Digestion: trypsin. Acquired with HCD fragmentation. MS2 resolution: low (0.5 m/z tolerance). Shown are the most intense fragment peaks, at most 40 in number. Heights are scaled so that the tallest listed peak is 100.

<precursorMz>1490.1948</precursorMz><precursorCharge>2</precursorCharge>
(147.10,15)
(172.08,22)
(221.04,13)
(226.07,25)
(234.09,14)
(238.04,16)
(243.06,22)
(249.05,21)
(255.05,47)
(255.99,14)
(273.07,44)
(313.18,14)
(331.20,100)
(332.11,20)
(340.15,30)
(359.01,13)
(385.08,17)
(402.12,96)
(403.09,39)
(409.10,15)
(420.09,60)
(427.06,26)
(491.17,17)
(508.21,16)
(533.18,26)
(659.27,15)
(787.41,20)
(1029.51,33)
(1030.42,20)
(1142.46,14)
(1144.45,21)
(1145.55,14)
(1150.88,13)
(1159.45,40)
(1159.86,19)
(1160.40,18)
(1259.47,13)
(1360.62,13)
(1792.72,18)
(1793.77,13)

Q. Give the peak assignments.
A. 147.10 (y1 +K); 234.09 (y2 +S); 331.20 (y3 +P); 659.27 (y6 +NTL); 787.41 (y7 +Q); 1029.51 (y9 +NK); 1144.45 (y10 +D); 1259.47 (y11 +D); 1360.62 (y12 +T); 1792.72 (y16); 1159.45 (y21(2+)); 172.08 (b1 +[+43.0058]-Q); 273.07 (b2 +T); 420.09 (b3 +F); 533.18 (b4 +L); 313.18 (y3-18); 255.05 (b2-18); 402.12 (b3-18); 1030.42 (y9+i); 1145.55 (y10+i); 1793.77 (y16+i)

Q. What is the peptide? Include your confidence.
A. [+43.0058]-QTFLEPQNSVSSEETDDNKQNTLPSK, probability 90%

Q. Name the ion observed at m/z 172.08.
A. Assignment for m/z 172.08: b1, i.e. the first residue (Q), charge 1+.